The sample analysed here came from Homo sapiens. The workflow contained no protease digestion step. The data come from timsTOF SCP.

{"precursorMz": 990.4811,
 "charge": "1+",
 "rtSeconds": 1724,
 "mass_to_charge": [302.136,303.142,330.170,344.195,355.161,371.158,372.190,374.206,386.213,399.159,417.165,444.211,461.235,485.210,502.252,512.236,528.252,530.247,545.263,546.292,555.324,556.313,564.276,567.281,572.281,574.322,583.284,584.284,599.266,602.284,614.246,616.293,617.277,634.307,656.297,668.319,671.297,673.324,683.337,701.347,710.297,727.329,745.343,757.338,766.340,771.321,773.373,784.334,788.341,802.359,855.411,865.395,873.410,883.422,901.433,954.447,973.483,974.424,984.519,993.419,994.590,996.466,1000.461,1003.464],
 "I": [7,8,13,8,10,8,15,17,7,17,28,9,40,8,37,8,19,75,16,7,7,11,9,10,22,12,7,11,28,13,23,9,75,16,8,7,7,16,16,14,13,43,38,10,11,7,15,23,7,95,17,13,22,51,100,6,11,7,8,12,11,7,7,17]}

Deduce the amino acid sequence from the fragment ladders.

In neutral form, the 1+ precursor at m/z 990.4811 has a mass of 989.474 Da.

y fragments, read from the C-terminus, starting with one water and one proton (19.018):
y ion 374.206: +355.188 = a stretch of undetermined residues
y ion 461.235: +87.029 = S
y ion 574.322: +113.087 = L/I
Step from the final y ion to the whole peptide (MH+): 416.16 = a stretch of undetermined residues

Beginning at a proton (1.007), read the b ions from the N-terminus:
b ion 302.136: +301.129 = a stretch of undetermined residues
b ion 417.165: +115.029 = D
b ion 530.247: +113.082 = L/I
b ion 617.277: +87.030 = S
b ion 745.343: +128.066 = Q
b ion 802.359: +57.016 = G
b ion 901.433: +99.074 = V
Gap from the last b ion to MH+ - H2O: 71.04 = A

These singly charged ions give only part of the sequence: [gap 301.129]DLSQGVA. L = Leu or Ile.

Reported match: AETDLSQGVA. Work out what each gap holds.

301.129: AET, 301.127 by calculation
Calculated mass 989.467 Da; observed 989.474 Da.

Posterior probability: 99%
Matched peaks: y4 = 374.206; y5 = 461.235; y6 = 574.322; b3 = 302.136; b4 = 417.165; b5 = 530.247; b6 = 617.277; b7 = 745.343; b8 = 802.359; b9 = 901.433; y5-NH3 = 444.211; y6-H2O = 556.313; y8-NH3 = 773.373; b5-H2O = 512.236; b6-H2O = 599.266; b7-H2O = 727.329; b9-H2O = 883.422; a5 = 502.252; internal TDL = 330.170; internal SQGV = 372.190